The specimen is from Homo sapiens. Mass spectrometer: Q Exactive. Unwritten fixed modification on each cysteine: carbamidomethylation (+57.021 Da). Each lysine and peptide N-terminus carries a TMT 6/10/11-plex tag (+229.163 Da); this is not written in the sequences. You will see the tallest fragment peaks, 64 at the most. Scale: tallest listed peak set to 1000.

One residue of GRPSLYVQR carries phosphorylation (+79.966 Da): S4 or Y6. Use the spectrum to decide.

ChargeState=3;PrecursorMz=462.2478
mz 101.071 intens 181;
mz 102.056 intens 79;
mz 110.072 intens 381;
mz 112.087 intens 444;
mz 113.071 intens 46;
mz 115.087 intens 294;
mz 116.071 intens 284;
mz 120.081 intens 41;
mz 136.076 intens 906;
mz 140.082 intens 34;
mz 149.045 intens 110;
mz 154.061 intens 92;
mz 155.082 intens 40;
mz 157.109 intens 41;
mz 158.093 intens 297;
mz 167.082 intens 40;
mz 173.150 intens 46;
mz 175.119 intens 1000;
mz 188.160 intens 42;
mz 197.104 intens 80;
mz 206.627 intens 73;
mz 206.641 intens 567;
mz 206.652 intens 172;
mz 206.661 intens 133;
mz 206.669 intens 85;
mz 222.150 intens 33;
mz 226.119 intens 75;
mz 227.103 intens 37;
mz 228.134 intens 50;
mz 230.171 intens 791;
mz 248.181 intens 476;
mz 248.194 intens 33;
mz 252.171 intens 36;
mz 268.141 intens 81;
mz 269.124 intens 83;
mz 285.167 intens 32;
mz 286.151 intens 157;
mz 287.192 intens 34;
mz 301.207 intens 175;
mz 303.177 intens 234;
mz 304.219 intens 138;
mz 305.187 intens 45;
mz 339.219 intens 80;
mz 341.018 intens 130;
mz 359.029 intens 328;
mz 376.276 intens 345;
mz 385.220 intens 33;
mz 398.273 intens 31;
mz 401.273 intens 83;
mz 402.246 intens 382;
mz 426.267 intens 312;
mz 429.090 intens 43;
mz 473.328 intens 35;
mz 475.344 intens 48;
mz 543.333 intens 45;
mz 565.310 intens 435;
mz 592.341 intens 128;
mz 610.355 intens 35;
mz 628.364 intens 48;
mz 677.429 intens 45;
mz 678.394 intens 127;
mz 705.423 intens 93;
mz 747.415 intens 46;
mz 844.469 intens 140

GRPS(ph)LYVQR, with S4 as the site. Supporting ion data: y4 at 565.310 and y5 at 678.394. Fit: S4, not Y6.

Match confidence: confident, 99%
Matched peaks: 175.119 -> y1 | 303.177 -> y2 | 402.246 -> y3 | 565.310 -> y4 | 678.394 -> y5 | 287.192 -> b1 | 222.150 -> b2²⁺ | 157.109 -> y1-H2O | 158.093 -> y1-NH3 | 285.167 -> y2-H2O | 286.151 -> y2-NH3 | 385.220 -> y3-NH3 | 747.415 -> y6-H3PO4 | 844.469 -> y7-H3PO4 | 426.267 -> b2-NH3 | 305.187 -> b4-H3PO4²⁺ | 101.071 -> imm(Q) | 112.087 -> imm(R-NH3) | 136.076 -> imm(Y) | 230.171 -> cleaved tag